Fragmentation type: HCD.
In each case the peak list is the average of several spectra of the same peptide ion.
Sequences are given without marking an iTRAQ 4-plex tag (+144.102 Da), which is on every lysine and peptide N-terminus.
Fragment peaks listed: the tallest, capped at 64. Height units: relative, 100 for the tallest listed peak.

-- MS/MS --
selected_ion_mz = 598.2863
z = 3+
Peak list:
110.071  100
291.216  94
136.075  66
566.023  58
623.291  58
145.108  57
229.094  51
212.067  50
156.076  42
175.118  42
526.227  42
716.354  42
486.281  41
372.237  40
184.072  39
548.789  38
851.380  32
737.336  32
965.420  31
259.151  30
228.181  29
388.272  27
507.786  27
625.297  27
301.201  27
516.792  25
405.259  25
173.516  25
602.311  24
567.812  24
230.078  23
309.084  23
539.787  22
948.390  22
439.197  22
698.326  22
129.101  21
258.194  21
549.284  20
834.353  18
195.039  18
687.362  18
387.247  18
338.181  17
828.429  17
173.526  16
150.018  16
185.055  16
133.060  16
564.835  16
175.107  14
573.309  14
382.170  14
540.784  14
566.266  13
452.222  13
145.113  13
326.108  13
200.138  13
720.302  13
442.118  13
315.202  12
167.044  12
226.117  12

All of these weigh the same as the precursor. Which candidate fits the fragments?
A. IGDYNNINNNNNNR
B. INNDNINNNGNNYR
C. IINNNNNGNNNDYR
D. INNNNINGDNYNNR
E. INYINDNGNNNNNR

The answer is B. Matches (b and y ions) = 2 for A, 12 for B, 3 for C, 5 for D and 3 for E.

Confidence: 0.99
Fragment ions:
136.075: imm. Y
145.108: whole tag
175.118: y1
258.194: b1
338.181: y2
372.237: b2
452.222: y3
486.281: b3
566.266: y4
623.291: y5
698.326: b5-NH3
720.302: y6-NH3
737.336: y6
828.429: b6
834.353: y7-NH3
851.380: y7
948.390: y8-NH3
965.420: y8